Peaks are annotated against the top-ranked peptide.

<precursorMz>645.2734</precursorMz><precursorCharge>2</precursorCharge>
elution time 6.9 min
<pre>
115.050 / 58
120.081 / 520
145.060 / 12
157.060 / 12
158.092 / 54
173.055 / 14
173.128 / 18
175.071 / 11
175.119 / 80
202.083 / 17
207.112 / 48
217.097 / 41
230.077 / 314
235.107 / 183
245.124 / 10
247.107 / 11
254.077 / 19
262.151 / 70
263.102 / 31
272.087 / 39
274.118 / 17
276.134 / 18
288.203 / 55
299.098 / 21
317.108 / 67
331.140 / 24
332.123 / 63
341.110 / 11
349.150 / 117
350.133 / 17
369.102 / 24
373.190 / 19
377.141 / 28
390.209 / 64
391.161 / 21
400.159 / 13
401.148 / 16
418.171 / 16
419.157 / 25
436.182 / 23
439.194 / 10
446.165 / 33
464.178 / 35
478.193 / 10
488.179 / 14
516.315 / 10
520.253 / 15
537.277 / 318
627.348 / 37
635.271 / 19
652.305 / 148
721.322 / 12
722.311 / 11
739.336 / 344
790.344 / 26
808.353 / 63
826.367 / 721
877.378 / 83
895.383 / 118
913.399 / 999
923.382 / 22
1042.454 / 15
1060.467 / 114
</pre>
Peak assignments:
* 913.399 = y8
* 826.367 = y7
* 120.081 = imm. F
* 739.336 = y6
* 537.277 = y4
* 230.077 = b3
* 235.107 = internal-FS
* 652.305 = y5
* 895.383 = y8-H2O
* 349.150 = a4
* 1060.467 = y9
* 175.119 = y1
* 262.151 = y2
* 390.209 = y3
* 808.353 = y7-H2O
* 332.123 = internal-DFS-H2O
* 115.050 = b2
* 158.092 = y1-NH3
* 207.112 = internal-FS-CO
* 217.097 = internal-FS-H2O
* 464.178 = b5
* 446.165 = b5-H2O
* 263.102 = internal-DF
* 377.141 = b4
* 436.182 = a5
* 391.161 = internal-DFQ
* 635.271 = y5-NH3
* 276.134 = internal-FQ
* 350.133 = internal-DFS
* 202.083 = a3
* 520.253 = y4-NH3
* 1042.454 = y9-H2O
* 173.055 = internal-GD
* 157.060 = internal-SS-H2O
* 721.322 = y6-H2O
* 145.060 = internal-GD-CO
* 175.071 = internal-SS
* 722.311 = y6-NH3
* 245.124 = y2-NH3
* 478.193 = internal-SDFQ
Top candidate: GGDFSSSDFQSR
How sure: 0.99
Calculated monoisotopic mass: 1288.5320 Da; Precursor error: +0.2 ppm; Share of listed intensity explained: 89%; Cleavages seen: 10 of 11; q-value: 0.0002; Precursor neutral mass: 1288.532 Da; Residues whose order the peaks leave open: none

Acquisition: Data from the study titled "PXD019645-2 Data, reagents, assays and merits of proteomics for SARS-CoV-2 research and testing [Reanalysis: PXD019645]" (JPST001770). The protease used was trypsin. MS used: Orbitrap Fusion Lumos.